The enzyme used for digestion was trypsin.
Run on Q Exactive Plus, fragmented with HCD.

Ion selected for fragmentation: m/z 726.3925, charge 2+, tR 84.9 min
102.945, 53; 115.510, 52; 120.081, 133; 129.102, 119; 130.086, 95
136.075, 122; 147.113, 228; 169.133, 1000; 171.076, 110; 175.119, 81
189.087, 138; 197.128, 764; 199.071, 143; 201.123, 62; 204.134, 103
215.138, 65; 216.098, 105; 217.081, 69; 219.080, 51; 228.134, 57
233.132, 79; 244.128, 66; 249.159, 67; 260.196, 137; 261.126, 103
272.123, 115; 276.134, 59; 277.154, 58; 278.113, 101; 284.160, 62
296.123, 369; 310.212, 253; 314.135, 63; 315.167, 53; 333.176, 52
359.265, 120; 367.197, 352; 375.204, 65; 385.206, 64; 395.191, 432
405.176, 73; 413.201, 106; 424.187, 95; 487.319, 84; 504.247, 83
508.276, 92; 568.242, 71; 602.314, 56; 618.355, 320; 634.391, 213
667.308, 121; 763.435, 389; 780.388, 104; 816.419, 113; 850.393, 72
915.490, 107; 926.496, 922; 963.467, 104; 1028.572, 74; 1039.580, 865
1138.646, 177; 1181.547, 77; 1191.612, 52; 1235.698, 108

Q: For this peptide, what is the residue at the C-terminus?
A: Lysine [K].

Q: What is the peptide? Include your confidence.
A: ESPVLYEFQVIK (99%)

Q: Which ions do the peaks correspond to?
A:
immonium F	120.08
y1-H2O+	129.10
y1-NH3+	130.09
immonium Y	136.08
y1+	147.11
internal PV-CO	169.13
a2+	189.09
internal PV	197.13
b2-H2O+	199.07
b2+	217.08
internal QV	228.13
internal LY-CO	249.16
y2+	260.20
internal FQ	276.13
internal LY	277.15
internal SPV	284.16
b3-H2O+	296.12
internal PVL	310.21
b3+	314.14
y3+	359.27
internal FQV	375.20
a4+	385.21
b4-H2O+	395.19
internal EFQ	405.18
b4+	413.20
y4+	487.32
internal EFQV	504.25
b5-H2O+	508.28
internal YEFQ	568.24
internal PVLYE	602.31
y10++	618.36
y5+	634.39
y6+	763.44
y7+	926.50
y8+	1039.58
y9+	1138.65
y10+	1235.70

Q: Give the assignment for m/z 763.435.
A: Assignment for m/z 763.435: y6+, i.e. the last 6 residues (EFQVIK), charge 1+.

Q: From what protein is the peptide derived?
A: DnaJ homologue subfamily C GRV2/DNAJC13 N-terminal domain-containing protein (AXG93_857s1430, A0A176WCD4), residues 228 to 239 (not unique: other genes encoding it, 1).

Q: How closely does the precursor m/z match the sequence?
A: Theory gives m/z 726.3927; the error is then -0.2 ppm.

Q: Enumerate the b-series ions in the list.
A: b2, b3 and b4.